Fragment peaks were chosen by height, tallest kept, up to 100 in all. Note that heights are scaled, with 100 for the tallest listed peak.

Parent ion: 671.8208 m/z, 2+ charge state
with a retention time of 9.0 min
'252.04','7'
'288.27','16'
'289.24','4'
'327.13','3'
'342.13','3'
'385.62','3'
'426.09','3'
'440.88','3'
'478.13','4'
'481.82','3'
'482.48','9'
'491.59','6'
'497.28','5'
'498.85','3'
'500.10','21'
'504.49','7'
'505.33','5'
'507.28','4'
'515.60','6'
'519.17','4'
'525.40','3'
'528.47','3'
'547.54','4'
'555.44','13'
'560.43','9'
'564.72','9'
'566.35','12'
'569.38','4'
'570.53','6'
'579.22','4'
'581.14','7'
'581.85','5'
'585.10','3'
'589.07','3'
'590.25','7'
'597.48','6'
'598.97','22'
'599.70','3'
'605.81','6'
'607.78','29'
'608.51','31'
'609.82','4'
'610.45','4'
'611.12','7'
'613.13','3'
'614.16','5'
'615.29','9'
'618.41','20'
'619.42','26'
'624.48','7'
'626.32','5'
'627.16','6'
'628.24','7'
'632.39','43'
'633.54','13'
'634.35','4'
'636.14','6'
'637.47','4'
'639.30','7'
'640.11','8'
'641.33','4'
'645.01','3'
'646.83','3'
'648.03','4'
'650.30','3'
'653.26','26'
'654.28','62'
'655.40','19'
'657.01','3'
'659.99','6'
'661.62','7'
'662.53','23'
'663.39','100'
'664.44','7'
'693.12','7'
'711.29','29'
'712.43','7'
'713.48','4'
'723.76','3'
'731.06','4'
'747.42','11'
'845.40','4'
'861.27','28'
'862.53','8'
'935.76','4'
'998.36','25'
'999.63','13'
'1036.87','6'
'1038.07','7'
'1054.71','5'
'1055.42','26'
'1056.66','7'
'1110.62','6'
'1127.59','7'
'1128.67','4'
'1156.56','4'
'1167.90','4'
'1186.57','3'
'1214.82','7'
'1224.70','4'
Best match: KSEHNDQSEIR
Estimated probability: 99%
PTMs: none
Molecular formula: C53H87N19O22
Theoretical neutral mass: 1341.6273 Da
Intensity explained: 32%
Backbone bonds with an ion: 7 of 10
Taxon: Mus musculus
Observed mass: 1341.627 Da
Residues whose order the peaks leave open: Q7-E9, I10-R11
What each peak is: y2 = 288.27 | b3-H2O = 327.13 | y8 2+ = 500.10 | y9-H2O 2+ = 555.44 | y9 2+ = 564.72 | b5-NH3 = 579.22 | y10-H2O 2+ = 598.97 | y10 2+ = 607.78 | y5-NH3 = 615.29 | y5 = 632.39 | y5 M+1 = 633.54 | b6 = 711.29 | b6 M+1 = 712.43 | y6 = 747.42 | y7 = 861.27 | y8 = 998.36 | b9 = 1055.42 | y9 = 1127.59 | y9 M+1 = 1128.67

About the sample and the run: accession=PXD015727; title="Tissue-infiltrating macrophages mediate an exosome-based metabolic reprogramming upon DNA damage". Derived from Mus musculus. Sample conditions: run type: fraction series; material: bone marrow-derived macrophage conditioned medium; medium: serum-free medium; time: 24 hours culture; extract: SDS-PAGE gel slices, in-gel trypsin digest. Enzyme used for proteolysis: trypsin. Run on LTQ Orbitrap. Fragments were measured at unit resolution, so match them within 0.5 m/z.